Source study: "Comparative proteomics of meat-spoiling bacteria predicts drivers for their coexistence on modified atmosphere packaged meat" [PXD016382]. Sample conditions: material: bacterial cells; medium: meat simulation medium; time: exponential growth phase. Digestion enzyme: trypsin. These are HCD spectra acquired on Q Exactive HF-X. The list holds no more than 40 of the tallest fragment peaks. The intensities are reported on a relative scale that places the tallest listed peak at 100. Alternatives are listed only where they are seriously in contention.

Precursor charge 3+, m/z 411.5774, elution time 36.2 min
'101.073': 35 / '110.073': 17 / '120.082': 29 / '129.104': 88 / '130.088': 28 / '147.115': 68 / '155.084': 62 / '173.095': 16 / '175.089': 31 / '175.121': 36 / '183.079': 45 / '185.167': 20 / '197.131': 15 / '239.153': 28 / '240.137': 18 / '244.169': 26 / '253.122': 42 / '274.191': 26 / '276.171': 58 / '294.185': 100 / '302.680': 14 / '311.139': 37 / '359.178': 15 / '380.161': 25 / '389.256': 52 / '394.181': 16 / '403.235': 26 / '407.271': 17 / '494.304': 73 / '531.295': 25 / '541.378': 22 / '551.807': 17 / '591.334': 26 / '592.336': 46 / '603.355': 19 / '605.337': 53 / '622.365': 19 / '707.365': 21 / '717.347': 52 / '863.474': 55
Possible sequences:
#1 LQKPYSIEVR (0.90)
Formula: C56H93N15O16
Share of listed intensity explained: 15%
Backbone bonds with an ion: 5 of 9
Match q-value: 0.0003
From protein: DNA ligase (ligA, A0AAW9K8S4)
Position in protein: 164-173
Protein's organism: Carnobacterium maltaromaticum
Order not shown by the fragments: L1-K3, P4-Y5, S6-I7
Fragment annotation:
ion	m/z
imm. Q	101.073
y1	175.121
y2	274.191
y3	403.235
y9-NH3^2	551.807
y5	603.355
y7	863.474